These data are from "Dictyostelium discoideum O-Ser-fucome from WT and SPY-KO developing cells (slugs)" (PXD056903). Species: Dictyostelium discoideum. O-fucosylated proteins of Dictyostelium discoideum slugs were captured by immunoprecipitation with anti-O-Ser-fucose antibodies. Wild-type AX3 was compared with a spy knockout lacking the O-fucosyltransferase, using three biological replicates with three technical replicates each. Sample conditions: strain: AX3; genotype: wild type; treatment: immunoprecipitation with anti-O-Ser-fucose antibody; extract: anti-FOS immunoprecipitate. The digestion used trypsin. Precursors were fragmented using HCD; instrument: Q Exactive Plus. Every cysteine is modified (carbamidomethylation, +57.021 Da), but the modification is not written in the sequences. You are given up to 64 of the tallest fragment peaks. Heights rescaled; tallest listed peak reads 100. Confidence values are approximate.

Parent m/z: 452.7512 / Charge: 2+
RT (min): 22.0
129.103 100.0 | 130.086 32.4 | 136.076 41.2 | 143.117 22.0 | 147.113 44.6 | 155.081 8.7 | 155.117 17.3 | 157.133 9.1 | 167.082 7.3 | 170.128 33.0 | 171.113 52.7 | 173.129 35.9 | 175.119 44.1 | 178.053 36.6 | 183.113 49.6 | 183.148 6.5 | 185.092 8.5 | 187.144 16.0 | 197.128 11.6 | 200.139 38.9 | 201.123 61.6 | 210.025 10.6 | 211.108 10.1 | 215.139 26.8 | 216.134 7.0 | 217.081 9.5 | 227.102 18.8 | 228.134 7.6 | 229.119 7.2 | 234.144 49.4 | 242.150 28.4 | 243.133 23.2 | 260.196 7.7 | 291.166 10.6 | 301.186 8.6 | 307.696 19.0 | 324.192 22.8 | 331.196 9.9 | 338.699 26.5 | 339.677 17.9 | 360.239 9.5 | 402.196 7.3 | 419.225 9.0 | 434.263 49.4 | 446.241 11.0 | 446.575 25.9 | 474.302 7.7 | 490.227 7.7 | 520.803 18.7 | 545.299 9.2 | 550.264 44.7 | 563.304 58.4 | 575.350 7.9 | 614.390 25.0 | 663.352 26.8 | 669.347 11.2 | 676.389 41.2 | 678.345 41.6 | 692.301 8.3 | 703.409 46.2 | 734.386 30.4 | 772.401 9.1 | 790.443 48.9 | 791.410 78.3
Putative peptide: LGALMQGSK
Confidence in the match: 99%
Modifications: none | Elemental formula: C38H69N11O12S | Calculated monoisotopic mass: 903.4848 Da | Bonds covered: 8 of 8 | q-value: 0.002 | Taxon: Dictyostelium discoideum | Measured neutral mass: 903.488 Da | Residues whose order the peaks leave open: none
Ion assignments:
| m/z | ion |
|---|---|
| 129.103 | y1-H2O+ |
| 130.086 | y1-NH3+ |
| 143.117 | a2+ |
| 147.113 | y1+ |
| 171.113 | b2+ |
| 216.134 | y2-H2O+ |
| 234.144 | y2+ |
| 242.150 | b3+ |
| 291.166 | y3+ |
| 402.196 | y4-NH3+ |
| 419.225 | y4+ |
| 550.264 | y5+ |
| 663.352 | y6+ |
| 734.386 | y7+ |
| 791.410 | y8+ |
Another precursor seems to contribute: ISGATIVSR (2+, m/z 452.27): y1+ 175.119, b2+ 201.123, y4+ 474.302, y5+ 575.350, y7+ 703.409, y8+ 790.443